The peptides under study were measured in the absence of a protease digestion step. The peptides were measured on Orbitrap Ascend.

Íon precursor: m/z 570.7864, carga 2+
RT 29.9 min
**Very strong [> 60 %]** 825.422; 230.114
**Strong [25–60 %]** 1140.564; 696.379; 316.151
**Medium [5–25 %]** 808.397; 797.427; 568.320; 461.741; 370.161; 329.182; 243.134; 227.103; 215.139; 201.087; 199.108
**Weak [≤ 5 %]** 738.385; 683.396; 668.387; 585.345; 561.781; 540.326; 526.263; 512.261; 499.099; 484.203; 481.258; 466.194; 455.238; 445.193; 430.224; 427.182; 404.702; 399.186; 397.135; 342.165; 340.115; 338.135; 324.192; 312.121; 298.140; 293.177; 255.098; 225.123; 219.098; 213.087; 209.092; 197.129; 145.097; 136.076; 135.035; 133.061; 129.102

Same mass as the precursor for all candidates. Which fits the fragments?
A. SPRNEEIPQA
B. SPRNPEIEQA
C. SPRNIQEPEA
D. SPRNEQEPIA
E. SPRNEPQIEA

Answer: C
The counts of b and y ions that match are 2 for A, 2 for B, 9 for C, 2 for D and 4 for E.

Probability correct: 99%
Annotated peaks: 199.11 -> int(EP-CO) | 201.09 -> y(2)-H2O | 209.09 -> int(EP-H2O) | 219.10 -> y(2) | 227.10 -> int(EP) | 298.14 -> y(3)-H2O | 316.15 -> y(3) | 404.70 -> b(7)-NH3++ | 427.18 -> y(4)-H2O | 445.19 -> y(4) | 455.24 -> b(4) | 461.74 -> b(8)++ | 484.20 -> int(QEPE) | 526.26 -> b(9)++ | 540.33 -> a(5) | 561.78 -> prec-H2O++ | 568.32 -> b(5) | 668.39 -> a(6) | 696.38 -> b(6) | 738.39 -> int(PRNIQE) | 797.43 -> a(7) | 808.40 -> b(7)-NH3 | 825.42 -> b(7) | 1140.56 -> prec